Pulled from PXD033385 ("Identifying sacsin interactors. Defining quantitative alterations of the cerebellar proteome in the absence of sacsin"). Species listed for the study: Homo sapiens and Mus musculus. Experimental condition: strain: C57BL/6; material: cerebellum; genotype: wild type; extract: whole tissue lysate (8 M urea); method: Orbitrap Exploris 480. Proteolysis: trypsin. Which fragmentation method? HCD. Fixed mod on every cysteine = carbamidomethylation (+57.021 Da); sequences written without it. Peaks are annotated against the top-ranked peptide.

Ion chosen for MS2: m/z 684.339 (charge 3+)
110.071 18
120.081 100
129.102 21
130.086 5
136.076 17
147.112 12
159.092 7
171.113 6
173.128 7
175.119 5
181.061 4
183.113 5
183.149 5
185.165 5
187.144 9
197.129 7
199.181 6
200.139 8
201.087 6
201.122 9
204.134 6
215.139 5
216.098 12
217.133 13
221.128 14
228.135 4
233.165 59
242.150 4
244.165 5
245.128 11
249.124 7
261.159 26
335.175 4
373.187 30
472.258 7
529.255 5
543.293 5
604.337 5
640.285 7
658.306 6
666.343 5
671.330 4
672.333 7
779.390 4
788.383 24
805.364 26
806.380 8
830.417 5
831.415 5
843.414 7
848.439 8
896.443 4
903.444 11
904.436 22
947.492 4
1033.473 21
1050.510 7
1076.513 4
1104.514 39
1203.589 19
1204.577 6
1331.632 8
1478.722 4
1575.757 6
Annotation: 147.112: y1 +K; 204.134: y2 +G; 335.175: y3 +M; 529.255: y5 +GH; 658.306: y6 +T(fo); 805.364: y7 +F; 904.436: y8 +V; 1033.473: y9 +E; 1104.514: y10 +A; 1203.589: y11 +V; 1331.632: y12 +Q; 1478.722: y13 +F; 1575.757: y14 +P; 788.383: y14++; 261.159: b2 +FL; 848.439: b7; 947.492: b8 +V; 129.102: y1-H2O; 130.086: y1-NH3; 640.285: y6-H2O; 779.390: y14-H2O++; 843.414: y15-H2O++; 830.417: b7-H2O; 831.415: b7-NH3; 233.165: a2; 171.113: internal-VA; 173.128: internal-LS-CO; 183.113: internal-LS-H2O; 200.139: internal-QV-CO; 201.087: internal-AE; 201.122: internal-LS; 216.098: internal-SQ; 217.133: internal-PF-CO; 228.135: internal-QV; 245.128: internal-PF; 373.187: internal-QPF; 472.258: internal-PFQV; 543.293: internal-PFQVA; 672.333: internal-PFQVAE; 110.071: immonium H; 120.081: immonium F
Top hit: FLSQPFQVAEVFT(fo)GHMGK
ID confidence: fairly high
Runners-up: none
PTMs: formylation on T13; Calculated monoisotopic mass: 2049.9982 Da; Cleavages seen: 14 of 17; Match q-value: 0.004; Precursor neutral mass: 2049.995 Da; Residues whose order the peaks leave open: F1-L2, S3-Q4, G14-H15